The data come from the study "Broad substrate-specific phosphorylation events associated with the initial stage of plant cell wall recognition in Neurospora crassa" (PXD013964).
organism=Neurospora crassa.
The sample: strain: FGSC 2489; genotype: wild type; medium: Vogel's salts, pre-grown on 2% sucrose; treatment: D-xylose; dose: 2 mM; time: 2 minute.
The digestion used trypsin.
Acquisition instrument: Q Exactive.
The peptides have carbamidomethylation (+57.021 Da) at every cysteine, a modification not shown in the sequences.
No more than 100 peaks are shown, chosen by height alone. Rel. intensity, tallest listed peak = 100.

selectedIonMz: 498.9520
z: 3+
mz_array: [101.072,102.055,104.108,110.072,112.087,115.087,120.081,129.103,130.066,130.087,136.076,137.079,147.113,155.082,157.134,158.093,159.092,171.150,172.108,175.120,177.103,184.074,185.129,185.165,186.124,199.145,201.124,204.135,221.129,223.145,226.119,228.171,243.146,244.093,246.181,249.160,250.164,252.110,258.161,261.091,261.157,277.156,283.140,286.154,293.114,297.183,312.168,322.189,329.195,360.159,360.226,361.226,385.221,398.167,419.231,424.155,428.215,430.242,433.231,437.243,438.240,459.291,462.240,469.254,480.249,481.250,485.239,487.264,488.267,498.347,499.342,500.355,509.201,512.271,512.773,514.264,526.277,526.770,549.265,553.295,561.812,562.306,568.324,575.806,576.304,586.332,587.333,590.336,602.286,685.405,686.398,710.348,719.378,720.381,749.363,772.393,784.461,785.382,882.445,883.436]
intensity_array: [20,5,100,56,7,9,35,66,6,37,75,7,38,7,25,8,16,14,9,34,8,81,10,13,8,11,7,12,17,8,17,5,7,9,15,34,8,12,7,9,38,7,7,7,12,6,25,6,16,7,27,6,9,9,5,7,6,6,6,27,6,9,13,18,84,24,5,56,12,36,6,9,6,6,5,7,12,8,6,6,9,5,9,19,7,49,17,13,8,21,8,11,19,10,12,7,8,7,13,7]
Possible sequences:
  HNKKEDLWVVVK (confidence 90%)
Mods: none
Theoretical neutral mass: 1493.8354 Da
Precursor mass error: -0.9 ppm
Protein: fumarate reductase (NADH) (NCU02580, Q7SHN7)
Location: 543-554
Observed mass: 1493.834 Da
Stretches of unproven order: H1-N2, K3-L7
Fragment assignments:
102.055,E immonium
110.072,H immonium
129.103,y1-H2O
130.087,y1-NH3
147.113,y1
159.092,W immonium
228.171,y2-H2O
246.181,y2
252.110,b2
433.231,b7++
526.277,b8++
575.806,b9++
576.304,b9++ M+1